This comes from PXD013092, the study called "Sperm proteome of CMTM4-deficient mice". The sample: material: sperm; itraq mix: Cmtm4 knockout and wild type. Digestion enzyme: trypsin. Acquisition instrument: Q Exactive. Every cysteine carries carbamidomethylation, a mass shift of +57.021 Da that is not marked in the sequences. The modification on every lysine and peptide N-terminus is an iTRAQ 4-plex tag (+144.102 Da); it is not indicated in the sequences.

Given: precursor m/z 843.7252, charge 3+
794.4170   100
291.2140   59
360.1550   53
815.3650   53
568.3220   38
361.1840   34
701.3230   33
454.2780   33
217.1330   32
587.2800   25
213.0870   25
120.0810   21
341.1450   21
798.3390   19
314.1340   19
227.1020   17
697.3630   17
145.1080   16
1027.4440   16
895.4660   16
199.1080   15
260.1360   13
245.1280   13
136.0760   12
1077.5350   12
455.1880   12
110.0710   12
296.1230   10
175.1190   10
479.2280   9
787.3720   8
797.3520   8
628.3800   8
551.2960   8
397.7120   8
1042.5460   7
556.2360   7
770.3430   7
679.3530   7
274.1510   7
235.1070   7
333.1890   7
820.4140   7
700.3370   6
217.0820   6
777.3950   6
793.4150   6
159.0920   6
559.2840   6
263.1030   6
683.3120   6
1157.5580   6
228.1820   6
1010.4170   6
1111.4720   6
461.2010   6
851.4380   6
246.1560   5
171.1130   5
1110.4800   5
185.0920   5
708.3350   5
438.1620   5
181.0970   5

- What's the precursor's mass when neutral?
  Take the m/z, subtract 1.00728, multiply what remains by 3, and you get 2528.154 Da.

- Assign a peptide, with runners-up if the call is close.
  #1 DTPENNPDTPFDFTPENYK - almost certain

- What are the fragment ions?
  120.0810,immonium F
136.0760,immonium Y
145.1080,cleaved tag
171.1130,int. TP-CO
181.0970,int. TP-H2O
185.0920,int. PD-CO
199.1080,int. TP
213.0870,int. PD
217.0820,int. DT
217.1330,int. PF-CO
227.1020,int. PE
235.1070,int. FD-CO
245.1280,int. PF
260.1360,b1+
263.1030,int. FD
291.2140,y1+
296.1230,int. PDT-H2O
314.1340,int. PDT
333.1890,a2+
341.1450,int. PEN
360.1550,int. PFD
361.1840,b2+
397.7120,y5++
454.2780,y2+
455.1880,int. PENN
461.2010,int. DTPF
551.2960,y3-NH3+
559.2840,a4+
568.3220,y3+
587.2800,b4+
679.3530,y4-H2O+
683.3120,b5-H2O+
697.3630,y4+
701.3230,b5+
777.3950,y5-NH3+
787.3720,a6+
794.4170,y5+
797.3520,b6-H2O+
798.3390,b6-NH3+
815.3650,b6+
895.4660,y6+
1010.4170,b8-NH3+
1027.4440,b8+
1110.4800,b9-H2O+
1111.4720,b9-NH3+
1157.5580,y8+

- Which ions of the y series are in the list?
  y1, y2, y3, y4, y5, y6 and y8.

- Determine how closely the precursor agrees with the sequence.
  -1.9 ppm, based on a calculated m/z of 843.7268.